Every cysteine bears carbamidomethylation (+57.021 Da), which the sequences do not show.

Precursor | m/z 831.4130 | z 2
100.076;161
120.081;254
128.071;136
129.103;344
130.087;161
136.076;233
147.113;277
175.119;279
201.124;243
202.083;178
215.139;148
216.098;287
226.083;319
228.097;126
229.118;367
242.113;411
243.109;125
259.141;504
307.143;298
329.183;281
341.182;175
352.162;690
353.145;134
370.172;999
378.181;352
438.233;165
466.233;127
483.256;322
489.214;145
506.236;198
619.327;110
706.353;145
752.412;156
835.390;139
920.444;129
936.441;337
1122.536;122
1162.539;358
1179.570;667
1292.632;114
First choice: (+27.99)-VNQIGSVTESLQACK
Posterior probability: 0.65
Close rivals: (+27.99)-VNQIGSVTESIQACK (0.20); none of these (0.15)
I/L variants: identical fragment masses.
Annotated peaks (best match):
100.076;161 a1
120.081;254 unknown
128.071;136 b1
129.103;344 y1-H2O
130.087;161 y1-NH3
136.076;233 unknown
147.113;277 y1
175.119;279 unknown
201.124;243 VT internal
202.083;178 unknown
215.139;148 unknown
216.098;287 unknown
226.083;319 unknown
228.097;126 unknown
229.118;367 unknown
242.113;411 b2
243.109;125 NQ internal
259.141;504 unknown
307.143;298 y2
329.183;281 SLQ internal
341.182;175 unknown
352.162;690 b3-H2O
353.145;134 b3-NH3
370.172;999 b3
378.181;352 y3
438.233;165 unknown
466.233;127 b4-NH3
483.256;322 b4
489.214;145 y4-NH3
506.236;198 y4
619.327;110 y5
706.353;145 y6
752.412;156 unknown
835.390;139 y7
920.444;129 unknown
936.441;337 y8
1122.536;122 y10
1162.539;358 y11-NH3
1179.570;667 y11
1292.632;114 y12

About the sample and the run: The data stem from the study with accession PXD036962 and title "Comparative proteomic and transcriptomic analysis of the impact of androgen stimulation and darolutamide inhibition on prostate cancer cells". Source organism: Homo sapiens. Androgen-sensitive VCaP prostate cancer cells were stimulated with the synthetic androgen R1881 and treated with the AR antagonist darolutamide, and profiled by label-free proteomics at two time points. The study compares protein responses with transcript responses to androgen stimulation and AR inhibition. Recorded for this sample: strain: VCaP; material: prostate cancer cell line. The proteins underwent trypsin digestion. Spectra were recorded on Q Exactive Plus using HCD fragmentation.